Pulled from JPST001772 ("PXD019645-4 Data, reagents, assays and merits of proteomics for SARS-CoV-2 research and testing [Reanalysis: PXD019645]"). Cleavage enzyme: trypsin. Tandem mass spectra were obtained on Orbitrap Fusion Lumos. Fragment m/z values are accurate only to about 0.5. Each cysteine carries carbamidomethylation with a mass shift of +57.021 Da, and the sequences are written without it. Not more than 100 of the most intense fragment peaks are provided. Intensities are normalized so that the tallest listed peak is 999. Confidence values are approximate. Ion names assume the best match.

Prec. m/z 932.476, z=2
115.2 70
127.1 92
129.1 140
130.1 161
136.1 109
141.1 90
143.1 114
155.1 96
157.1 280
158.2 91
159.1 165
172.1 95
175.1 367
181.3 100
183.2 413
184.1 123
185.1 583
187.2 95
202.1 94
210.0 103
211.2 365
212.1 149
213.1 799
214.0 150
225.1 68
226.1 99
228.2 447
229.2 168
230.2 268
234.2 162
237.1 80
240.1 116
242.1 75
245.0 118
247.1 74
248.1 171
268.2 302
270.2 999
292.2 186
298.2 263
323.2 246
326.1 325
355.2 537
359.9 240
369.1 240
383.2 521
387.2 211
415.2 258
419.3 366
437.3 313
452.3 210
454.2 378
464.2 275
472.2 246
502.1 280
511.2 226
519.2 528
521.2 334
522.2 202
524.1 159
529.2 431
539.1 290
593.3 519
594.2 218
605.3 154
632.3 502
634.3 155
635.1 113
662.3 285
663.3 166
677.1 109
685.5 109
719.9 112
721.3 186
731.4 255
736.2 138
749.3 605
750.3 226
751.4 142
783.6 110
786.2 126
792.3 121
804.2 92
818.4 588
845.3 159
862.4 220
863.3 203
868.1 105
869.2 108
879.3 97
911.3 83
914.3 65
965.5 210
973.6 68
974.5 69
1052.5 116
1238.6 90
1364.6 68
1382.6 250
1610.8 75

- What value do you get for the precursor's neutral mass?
  Using (m/z − 1.00728) × 2, the mass is 1862.937 Da.

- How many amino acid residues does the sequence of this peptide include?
  Its length is 18 residues.

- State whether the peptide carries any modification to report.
  No modifications to list.

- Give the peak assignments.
  129.1 [a2], 157.1 [b2], 175.1 [y1], 226.1 [a3], 369.1 [b4], 415.2 [y3-NH3], 464.2 [b5-H2O], 519.2 [y4], 521.2 [b6-H2O], 632.3 [y5], 731.4 [y6], 818.4 [y7], 965.5 [y8], 1052.5 [y9], 1238.6 [y11], 1364.6 [y13-H2O], 1382.6 [y13], 1610.8 [y15]

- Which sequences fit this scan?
  VGPDLGSSVSFSVISQER
Confidence: 0.99
Close rivals: none

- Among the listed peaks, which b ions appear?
  b2 and b4.

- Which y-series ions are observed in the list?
  y1, y4, y5, y6, y7, y8, y9, y11, y13 and y15.

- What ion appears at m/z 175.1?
  The m/z 175.1 peak is y1, meaning the last residue (R), charge 1+.

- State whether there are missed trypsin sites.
  No.